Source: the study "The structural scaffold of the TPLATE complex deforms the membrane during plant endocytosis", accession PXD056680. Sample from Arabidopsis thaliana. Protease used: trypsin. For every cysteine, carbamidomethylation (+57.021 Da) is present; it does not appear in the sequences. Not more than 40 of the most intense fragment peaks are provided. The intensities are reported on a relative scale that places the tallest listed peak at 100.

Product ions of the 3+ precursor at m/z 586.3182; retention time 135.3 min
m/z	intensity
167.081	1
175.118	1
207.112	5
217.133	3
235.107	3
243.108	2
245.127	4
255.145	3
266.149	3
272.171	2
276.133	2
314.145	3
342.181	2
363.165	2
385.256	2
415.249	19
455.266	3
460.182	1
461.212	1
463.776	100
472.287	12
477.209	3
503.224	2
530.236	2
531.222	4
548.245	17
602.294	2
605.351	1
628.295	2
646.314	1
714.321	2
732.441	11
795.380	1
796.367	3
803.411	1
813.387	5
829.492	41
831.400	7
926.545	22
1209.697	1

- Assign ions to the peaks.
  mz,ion
175.118,y1+
207.112,a2+
217.133,int(PF-CO)
235.107,b2+
243.108,int(QN)
245.127,int(PF)
255.145,y2-NH3+
272.171,y2+
276.133,int(FQ)
314.145,int(QNA)
342.181,int(PPF)
363.165,b3+
385.256,y3+
415.249,y7++
455.266,int(PPFL)
460.182,b4-NH3+
461.212,int(FQNA)
463.776,y8++
472.287,y4+
477.209,b4+
530.236,b5-H2O+
531.222,b5-NH3+
548.245,b5+
605.351,y11++
714.321,b7-H2O+
732.441,y6+
813.387,b8-H2O+
829.492,y7+
831.400,b8+
926.545,y8+
1209.697,y11+

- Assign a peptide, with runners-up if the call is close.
  #1 SFQNAPSVPPFLSLPR, confident, 99%

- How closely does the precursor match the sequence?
  Computed m/z 586.3175, giving +1.1 ppm error.

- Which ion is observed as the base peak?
  m/z 463.776 represents y8++, namely the last 8 residues (PPFLSLPR), charge 2+.

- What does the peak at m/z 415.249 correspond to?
  m/z 415.249: y7++, the last 7 residues (PFLSLPR), charge 2+.

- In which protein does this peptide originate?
  Transducin/WD40 repeat-like superfamily protein (TWD40-2, F4KIH8), residues 812 to 827 (other genes whose proteins hold it: 6).